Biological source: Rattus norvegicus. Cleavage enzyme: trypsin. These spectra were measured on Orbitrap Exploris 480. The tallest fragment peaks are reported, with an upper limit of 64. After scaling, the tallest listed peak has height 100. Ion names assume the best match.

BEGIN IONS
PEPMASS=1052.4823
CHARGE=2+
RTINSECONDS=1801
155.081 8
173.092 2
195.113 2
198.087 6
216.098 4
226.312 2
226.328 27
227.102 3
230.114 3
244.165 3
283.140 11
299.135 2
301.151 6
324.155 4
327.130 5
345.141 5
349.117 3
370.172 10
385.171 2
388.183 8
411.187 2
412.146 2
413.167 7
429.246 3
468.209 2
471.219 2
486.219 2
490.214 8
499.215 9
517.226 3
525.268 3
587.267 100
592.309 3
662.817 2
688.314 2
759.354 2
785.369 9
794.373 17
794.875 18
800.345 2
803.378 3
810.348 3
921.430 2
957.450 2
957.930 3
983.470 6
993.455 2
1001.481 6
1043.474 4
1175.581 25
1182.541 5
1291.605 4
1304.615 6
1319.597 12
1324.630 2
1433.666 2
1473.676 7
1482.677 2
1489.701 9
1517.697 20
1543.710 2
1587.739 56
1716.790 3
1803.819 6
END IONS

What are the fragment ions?
155.081,b2-H2O
173.092,b2
195.113,internal PP
198.087,internal QS-H2O
216.098,internal QS
227.102,internal EP
230.114,internal TQ
283.140,b3-H2O
301.151,b3
324.155,internal PPE
327.130,internal QSE-H2O
345.141,internal QSE
370.172,b4-H2O
388.183,b4
411.187,internal PPES
413.167,internal EPGE
468.209,internal PPESG
490.214,y5
499.215,b5-H2O
517.226,b5
587.267,y6
688.314,y7
759.354,b14²⁺
785.369,y8
794.373,y15²⁺
794.875,y15²⁺ isotope
800.345,b8
957.930,y18-NH3²⁺
1043.474,precursor-H2O²⁺
1175.581,y11
1182.541,b11
1291.605,a12
1304.615,y12
1319.597,b12
1433.666,y13
1489.701,a14
1517.697,b14
1587.739,y15
1716.790,y16
1803.819,y17

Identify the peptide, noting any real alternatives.
ATQSEPGEEPRHPTPPESGT
Conf.: almost certain